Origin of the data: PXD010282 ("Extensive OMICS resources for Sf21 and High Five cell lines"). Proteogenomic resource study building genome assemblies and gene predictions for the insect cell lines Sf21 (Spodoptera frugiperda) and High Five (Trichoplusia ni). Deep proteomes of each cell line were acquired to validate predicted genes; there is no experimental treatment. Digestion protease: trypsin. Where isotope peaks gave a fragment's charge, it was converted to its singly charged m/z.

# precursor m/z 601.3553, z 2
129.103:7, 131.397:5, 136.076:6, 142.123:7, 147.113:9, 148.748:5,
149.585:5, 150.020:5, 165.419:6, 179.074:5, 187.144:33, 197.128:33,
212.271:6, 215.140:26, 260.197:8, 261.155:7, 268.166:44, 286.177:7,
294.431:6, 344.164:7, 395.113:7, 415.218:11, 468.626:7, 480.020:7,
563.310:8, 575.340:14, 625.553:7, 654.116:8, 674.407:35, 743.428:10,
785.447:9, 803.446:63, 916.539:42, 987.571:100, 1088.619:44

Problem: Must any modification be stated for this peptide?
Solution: No modifications to list.

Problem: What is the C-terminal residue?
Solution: K (lysine).

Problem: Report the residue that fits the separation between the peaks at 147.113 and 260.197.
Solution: Spacing 113.084 -> leucine or isoleucine (L/I), residue mass 113.084.

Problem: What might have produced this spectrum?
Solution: ITALEVSDLLK
Confidence in the match: 99%

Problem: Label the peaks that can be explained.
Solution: y1 (147.11); y2 (260.20); y5 (575.34); y6 (674.41); y7 (803.45); y8 (916.54); y9 (987.57); y10 (1088.62); b2 (215.14); b3 (286.18); y1-H2O (129.10); y7-H2O (785.45); b2-H2O (197.13); b3-H2O (268.17); a2 (187.14); internal-TALE (415.22)

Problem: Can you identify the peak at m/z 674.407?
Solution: The signal at m/z 674.407 corresponds to y6, namely the last 6 residues (VSDLLK), charge 1+.